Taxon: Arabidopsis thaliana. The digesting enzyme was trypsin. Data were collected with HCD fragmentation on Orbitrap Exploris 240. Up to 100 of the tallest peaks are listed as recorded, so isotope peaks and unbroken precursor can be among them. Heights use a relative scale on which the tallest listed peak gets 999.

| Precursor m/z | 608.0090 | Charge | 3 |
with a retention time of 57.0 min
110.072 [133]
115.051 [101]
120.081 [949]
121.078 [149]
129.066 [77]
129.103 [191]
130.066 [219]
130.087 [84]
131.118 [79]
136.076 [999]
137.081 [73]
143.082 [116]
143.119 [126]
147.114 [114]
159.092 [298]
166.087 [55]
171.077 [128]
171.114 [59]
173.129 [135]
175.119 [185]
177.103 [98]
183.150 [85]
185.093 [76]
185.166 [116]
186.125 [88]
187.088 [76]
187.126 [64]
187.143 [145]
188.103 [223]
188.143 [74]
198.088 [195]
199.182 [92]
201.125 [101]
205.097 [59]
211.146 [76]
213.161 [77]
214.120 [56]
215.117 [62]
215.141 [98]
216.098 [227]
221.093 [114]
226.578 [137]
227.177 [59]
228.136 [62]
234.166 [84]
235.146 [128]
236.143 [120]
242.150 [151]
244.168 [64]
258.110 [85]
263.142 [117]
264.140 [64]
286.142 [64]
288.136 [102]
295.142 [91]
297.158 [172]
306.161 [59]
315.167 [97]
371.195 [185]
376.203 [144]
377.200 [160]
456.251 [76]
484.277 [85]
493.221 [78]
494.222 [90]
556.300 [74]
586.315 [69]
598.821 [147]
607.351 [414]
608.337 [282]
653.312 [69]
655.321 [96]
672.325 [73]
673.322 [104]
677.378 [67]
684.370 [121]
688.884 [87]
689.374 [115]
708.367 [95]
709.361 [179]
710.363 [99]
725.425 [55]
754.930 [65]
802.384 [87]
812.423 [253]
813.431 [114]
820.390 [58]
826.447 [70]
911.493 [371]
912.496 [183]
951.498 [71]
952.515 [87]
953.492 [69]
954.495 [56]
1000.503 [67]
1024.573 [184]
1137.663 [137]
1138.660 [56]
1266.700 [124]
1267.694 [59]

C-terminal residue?
R, arginine.

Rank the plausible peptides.
NTVLQELIVQQHLMR (almost certain)

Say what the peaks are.
y1 175.119; y2 306.161; y5 684.370; y6 812.423; y7 911.493; y7^2 456.251; y8 1024.573; y9 1137.663; b2 216.098; b3 315.167; b11 1266.700; y11-18^2 688.884; y11-17^2 689.374; b2-18 198.088; b3-18 297.158; a2 188.103; internal LQE 371.195; internal LQEL 484.277; imm H 110.072; y6 13C 813.431; y7 13C 912.496; y9 13C 1138.660; b11 13C 1267.694

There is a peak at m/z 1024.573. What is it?
Peak at m/z 1024.573, assigned y8: the last 8 residues (IVQQHLMR), charge 1+.

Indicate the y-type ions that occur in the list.
y1, y2, y5, y6, y7, y8 and y9.